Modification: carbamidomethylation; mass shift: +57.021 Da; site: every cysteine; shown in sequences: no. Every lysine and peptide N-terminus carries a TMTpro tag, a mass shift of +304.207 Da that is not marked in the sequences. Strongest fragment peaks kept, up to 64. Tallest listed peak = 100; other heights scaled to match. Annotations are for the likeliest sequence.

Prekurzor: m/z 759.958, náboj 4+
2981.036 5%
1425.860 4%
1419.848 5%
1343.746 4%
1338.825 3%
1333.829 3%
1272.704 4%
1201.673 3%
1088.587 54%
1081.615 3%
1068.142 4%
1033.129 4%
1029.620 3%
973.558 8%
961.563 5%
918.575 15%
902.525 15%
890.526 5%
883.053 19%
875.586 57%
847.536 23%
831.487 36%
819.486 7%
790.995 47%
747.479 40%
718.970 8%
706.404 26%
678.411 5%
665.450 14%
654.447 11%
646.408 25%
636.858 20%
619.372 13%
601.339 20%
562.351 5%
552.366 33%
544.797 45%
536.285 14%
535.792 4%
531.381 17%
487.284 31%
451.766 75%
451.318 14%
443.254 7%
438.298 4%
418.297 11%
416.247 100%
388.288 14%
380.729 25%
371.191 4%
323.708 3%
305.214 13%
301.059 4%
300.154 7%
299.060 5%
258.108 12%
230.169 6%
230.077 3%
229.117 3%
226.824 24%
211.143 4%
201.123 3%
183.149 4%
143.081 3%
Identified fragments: 451.318 [y1 +K] | 552.366 [y2 +T] | 665.450 [y3 +I] | 875.586 [y5 +PL] | 438.298 [y5 2+] | 654.447 [y6 2+ +K] | 718.970 [y7 2+ +Q[Deamidated]] | 747.479 [y8 2+ +G] | 790.995 [y9 2+ +S] | 847.536 [y10 2+ +I] | 883.053 [y11 2+ +A] | 918.575 [y12 2+ +A] | 1068.142 [y15 2+ +ADL] | 418.297 [b1 +L] | 531.381 [b2 +L] | 646.408 [b3 +D] | 831.487 [b5 +NA] | 902.525 [b6 +A] | 973.558 [b7 +A] | 1088.587 [b8 +D] | 1201.673 [b9 +L] | 1272.704 [b10 +A] | 1343.746 [b11 +A] | 1081.615 [b16 2+] | 143.081 [int AA] | 183.149 [int PL-CO] | 201.123 [int IS] | 211.143 [int PL] | 229.117 [int LD] | 230.077 [int DN] | 258.108 [int AAD] | 300.154 [int ADL] | 371.191 [int AADL] | 562.351 [int Q[Deamidated]K] | 619.372 [int GQ[Deamidated]K] | 706.404 [int SGQ[Deamidated]K] | 305.214 [tag ion]
Leading candidate: LLDNAAADLAAISGQ[Deamidated]KPLITK (0.99)
Mods: deamidation on Q15
Molecular formula: C118[13C]21H237N27[15N]6O40
Calculated mass: 3035.8052 Da
Backbone bonds with an ion: 18 of 20
Order not shown by the fragments: N4-A5, P17-L18

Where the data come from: The digestion used trypsin. MS used: Orbitrap Fusion Lumos.